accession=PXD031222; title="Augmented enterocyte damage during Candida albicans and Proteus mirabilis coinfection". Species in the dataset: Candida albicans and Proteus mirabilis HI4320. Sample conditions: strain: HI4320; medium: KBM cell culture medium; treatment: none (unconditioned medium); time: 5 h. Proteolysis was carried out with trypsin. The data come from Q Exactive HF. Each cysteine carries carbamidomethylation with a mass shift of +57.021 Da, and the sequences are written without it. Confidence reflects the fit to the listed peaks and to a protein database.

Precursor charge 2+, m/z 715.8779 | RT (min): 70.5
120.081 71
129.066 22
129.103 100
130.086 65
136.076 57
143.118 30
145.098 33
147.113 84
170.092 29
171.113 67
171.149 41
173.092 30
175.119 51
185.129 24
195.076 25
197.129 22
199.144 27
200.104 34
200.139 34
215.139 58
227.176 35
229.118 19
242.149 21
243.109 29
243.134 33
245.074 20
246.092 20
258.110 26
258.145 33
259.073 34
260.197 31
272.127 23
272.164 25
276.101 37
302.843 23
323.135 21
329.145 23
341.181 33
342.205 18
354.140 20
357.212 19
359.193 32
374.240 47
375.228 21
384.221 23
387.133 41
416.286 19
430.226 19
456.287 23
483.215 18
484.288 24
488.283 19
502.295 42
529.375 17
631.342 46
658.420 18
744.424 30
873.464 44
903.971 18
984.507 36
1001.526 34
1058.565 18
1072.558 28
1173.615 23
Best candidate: SGITAQELEQNIK, very strong
Chemical formula: C60H103N17O23
Matched intensity: 38%
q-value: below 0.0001
Protein: Membrane protein (PMI1022, B4ETJ4)
Protein positions: 139-151
Species: Proteus mirabilis
Annotation: 147.113 y1+ | 260.197 y2+ | 374.240 y3+ | 502.295 y4+ | 631.342 y5+ | 744.424 y6+ | 873.464 y7+ | 1001.526 y8+ | 1072.558 y9+ | 1173.615 y10+ | 258.145 b3+ | 359.193 b4+ | 430.226 b5+ | 129.103 y1-H2O+ | 130.086 y1-NH3+ | 357.212 y3-NH3+ | 484.288 y4-H2O+ | 984.507 y8-NH3+ | 341.181 b4-H2O+ | 329.145 internal AQE